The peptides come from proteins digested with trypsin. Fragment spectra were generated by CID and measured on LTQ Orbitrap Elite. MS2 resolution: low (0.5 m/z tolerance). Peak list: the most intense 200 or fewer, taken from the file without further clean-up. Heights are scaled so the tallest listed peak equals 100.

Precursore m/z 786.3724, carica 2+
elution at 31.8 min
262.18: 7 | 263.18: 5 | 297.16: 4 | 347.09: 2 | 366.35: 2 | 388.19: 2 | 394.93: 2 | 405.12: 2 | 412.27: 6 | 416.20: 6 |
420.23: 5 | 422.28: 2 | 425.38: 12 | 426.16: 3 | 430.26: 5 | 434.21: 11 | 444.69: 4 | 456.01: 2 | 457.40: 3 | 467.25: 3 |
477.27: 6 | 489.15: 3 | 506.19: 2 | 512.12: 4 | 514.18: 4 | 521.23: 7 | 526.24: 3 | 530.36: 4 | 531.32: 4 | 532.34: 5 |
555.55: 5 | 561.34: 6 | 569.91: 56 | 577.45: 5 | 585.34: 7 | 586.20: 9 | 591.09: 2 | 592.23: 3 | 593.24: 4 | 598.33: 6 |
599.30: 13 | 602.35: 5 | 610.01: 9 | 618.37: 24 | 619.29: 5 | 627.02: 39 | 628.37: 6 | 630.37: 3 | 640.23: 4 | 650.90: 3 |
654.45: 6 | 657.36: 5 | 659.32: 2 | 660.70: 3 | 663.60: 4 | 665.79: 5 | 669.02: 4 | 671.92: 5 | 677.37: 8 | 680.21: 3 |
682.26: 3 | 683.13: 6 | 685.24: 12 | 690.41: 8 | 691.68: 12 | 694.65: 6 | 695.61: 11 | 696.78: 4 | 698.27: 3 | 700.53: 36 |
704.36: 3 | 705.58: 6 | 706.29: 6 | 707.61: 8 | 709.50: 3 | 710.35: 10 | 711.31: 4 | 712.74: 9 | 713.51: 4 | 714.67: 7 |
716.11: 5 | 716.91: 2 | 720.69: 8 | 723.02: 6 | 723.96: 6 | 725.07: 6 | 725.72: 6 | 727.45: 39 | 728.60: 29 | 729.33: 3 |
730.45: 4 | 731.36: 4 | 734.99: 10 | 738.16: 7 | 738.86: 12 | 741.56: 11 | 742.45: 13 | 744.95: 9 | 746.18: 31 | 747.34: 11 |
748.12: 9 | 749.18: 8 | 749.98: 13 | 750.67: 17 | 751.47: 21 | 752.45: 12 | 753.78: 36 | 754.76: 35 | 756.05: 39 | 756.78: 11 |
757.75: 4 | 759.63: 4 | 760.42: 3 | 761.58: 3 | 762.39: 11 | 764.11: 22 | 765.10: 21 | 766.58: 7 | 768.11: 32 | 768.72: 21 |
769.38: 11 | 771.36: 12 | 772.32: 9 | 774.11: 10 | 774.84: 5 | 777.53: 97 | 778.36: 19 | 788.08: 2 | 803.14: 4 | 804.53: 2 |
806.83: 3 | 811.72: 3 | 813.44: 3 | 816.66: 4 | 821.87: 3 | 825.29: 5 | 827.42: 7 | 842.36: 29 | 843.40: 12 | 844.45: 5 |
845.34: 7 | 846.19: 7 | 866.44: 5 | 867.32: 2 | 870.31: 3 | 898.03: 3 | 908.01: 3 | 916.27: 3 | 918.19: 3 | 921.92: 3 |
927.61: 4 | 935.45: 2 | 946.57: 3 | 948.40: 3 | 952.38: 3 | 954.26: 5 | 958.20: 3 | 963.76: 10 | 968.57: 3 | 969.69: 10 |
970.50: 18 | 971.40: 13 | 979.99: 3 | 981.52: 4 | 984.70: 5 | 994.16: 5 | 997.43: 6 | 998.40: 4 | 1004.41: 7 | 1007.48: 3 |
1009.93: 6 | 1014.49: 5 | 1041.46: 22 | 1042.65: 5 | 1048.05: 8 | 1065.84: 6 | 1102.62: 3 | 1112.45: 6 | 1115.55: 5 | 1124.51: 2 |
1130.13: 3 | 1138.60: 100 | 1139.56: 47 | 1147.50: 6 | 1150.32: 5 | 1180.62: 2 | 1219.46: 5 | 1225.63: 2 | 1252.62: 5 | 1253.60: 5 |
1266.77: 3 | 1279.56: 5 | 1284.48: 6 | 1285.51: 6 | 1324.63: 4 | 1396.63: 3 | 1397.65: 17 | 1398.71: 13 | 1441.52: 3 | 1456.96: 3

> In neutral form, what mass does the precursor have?
1570.730 Da, from (m/z − 1.00728) × 2.

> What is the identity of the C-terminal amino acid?
It is arginine (R).

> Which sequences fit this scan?
ATFNPAQDQC(pam)HIR (confidence 90%)

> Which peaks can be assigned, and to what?
mz,ion
416.20,b4-H2O
425.38,y3
434.21,b4
569.91,y9(2+)
585.34,b6-NH3
599.30,y4
602.35,b6
627.02,y10(2+)
700.53,y11(2+)
710.35,y5-NH3
711.31,y5-NH3 M+1
727.45,y5
730.45,b7
777.53,precursor-H2O(2+)
827.42,b8-H2O
842.36,y6
843.40,y6 M+1
845.34,b8
970.50,y7
971.40,y7 M+1
1041.46,y8
1042.65,y8 M+1
1138.60,y9
1139.56,y9 M+1
1147.50,b10
1252.62,y10
1284.48,b11
1285.51,b11 M+1
1397.65,b12
1398.71,b12 M+1

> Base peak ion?
The ion y9 gives the peak at m/z 1138.60; it corresponds to the last 9 residues (PAQDQCHIR), charge 1+.